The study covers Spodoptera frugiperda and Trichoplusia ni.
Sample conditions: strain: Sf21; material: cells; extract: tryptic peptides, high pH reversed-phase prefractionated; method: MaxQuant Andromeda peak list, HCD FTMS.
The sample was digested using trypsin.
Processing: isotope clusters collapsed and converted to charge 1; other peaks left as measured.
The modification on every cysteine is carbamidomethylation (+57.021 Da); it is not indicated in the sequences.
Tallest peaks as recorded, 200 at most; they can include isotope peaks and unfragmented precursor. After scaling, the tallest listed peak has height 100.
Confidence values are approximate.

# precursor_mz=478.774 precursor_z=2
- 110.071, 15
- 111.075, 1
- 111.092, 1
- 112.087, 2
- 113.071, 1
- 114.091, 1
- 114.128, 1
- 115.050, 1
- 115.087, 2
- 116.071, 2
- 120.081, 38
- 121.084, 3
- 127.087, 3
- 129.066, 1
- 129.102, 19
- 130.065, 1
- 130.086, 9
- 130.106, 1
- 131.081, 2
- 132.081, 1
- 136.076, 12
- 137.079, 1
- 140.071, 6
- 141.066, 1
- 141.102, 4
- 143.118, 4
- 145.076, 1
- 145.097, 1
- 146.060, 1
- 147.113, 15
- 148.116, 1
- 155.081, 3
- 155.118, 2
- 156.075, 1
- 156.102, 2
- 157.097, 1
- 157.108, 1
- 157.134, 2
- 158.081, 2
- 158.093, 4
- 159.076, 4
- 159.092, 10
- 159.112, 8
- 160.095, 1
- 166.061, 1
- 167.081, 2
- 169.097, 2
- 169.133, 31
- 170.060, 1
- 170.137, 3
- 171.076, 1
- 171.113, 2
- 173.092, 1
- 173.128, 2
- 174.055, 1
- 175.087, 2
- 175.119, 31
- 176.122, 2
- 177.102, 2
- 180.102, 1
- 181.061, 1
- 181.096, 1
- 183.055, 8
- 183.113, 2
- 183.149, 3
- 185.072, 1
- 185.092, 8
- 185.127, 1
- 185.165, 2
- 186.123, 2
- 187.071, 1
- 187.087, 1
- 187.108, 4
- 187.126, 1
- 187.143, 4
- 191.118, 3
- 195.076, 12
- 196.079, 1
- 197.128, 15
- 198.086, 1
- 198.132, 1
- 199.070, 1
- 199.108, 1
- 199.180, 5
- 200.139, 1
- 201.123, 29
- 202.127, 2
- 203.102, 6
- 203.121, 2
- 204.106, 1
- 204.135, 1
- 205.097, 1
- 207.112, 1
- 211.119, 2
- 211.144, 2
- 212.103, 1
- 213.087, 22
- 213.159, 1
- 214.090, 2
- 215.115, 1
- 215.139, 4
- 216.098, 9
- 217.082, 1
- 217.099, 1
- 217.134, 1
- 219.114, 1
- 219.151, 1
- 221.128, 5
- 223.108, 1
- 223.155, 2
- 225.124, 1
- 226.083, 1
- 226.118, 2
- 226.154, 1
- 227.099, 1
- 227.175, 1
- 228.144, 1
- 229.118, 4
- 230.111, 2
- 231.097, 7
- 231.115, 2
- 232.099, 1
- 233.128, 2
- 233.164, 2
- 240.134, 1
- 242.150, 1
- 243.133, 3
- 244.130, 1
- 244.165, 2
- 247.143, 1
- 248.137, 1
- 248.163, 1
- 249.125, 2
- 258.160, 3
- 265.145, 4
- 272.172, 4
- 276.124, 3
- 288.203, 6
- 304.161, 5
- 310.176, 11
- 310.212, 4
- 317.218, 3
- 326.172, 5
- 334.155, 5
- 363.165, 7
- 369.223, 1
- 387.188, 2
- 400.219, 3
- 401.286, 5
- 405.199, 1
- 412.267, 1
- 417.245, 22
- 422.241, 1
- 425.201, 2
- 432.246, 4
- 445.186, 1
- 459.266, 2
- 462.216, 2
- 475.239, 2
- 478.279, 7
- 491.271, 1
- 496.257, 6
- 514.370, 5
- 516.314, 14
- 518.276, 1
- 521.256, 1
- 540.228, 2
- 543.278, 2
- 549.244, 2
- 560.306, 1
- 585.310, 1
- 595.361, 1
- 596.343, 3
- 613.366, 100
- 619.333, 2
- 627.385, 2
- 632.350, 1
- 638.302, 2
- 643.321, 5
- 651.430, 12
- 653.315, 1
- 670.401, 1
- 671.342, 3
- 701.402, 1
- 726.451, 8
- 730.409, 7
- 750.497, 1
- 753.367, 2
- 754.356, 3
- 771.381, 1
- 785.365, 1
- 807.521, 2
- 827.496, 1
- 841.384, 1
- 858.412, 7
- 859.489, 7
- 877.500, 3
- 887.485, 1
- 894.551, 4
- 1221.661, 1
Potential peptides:
  ETLPVLER [99%]
Mods: none
Chemical formula: C42H73N11O14
Calculated mass: 955.5338 Da
Share of listed intensity explained: 29%
Bond coverage: 7 of 7
Neutral mass: 955.533 Da
Residues the ladder does not order: none
Peak annotations:
ion	m/z
y1	175.119
y2	304.161
y3	417.245
y4	516.314
y5	613.366
y6	726.451
y7	827.496
b2	231.097
y1-H2O	157.108
y1-NH3	158.093
y3-NH3	400.219
y5-H2O	595.361
y5-NH3	596.343
b2-H2O	213.087
b3-H2O	326.172
a2	203.102
internal LPV	310.212
R-NH3 immonium	112.087
y1 iso1	176.122
a2 iso1	204.106
b2-H2O iso1	214.090
b2 iso1	232.099